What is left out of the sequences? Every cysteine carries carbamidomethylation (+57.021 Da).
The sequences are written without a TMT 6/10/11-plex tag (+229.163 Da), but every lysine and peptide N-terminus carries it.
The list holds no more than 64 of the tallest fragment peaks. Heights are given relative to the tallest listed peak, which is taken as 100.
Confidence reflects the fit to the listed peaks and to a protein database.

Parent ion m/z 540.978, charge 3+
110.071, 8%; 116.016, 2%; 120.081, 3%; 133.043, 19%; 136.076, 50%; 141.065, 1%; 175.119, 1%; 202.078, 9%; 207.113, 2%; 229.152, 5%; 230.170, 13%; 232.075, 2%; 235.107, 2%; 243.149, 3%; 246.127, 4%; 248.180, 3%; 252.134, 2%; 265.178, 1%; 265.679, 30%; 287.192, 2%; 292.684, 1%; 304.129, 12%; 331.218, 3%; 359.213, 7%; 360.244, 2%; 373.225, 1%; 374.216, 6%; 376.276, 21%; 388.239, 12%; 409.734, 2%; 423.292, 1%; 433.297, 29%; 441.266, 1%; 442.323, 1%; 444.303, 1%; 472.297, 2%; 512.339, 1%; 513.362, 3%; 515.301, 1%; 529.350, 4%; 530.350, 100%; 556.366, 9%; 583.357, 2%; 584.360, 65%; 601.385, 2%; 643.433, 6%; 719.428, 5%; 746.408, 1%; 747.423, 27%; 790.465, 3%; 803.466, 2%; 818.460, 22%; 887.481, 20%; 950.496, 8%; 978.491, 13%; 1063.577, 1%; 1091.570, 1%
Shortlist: {"GTPVYACLPGK": 0.99}
Chemical formula: C68[13C]8H123N15[15N]2O19S | Theoretical neutral mass: 1619.9111 Da | Source protein: M23ase beta-sheet core domain-containing protein (EU348_16550, A0A411DQR3) | Residues: 752-762 | Neutral mass: 1619.912 Da | Residues whose order the peaks leave open: P3-V4
Ion assignments:
376.276 y1
433.297 y2
530.350 y3
265.679 y3^2
643.433 y4
803.466 y5
287.192 b1
388.239 b2
584.360 b4
747.423 b5
818.460 b6
978.491 b7
1091.570 b8
512.339 y3-H2O
360.244 a2
556.366 a4
719.428 a5
790.465 a6
950.496 a7
1063.577 a8
207.113 internal YA-CO
232.075 internal AC
235.107 internal YA
133.043 C(cam) immonium
136.076 Y immonium
230.170 cleaved tag

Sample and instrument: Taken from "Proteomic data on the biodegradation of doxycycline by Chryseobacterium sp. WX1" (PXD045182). Biological source: Chryseobacterium sp. P567. Enzyme: trypsin. Data were collected with HCD fragmentation on Orbitrap Exploris 480.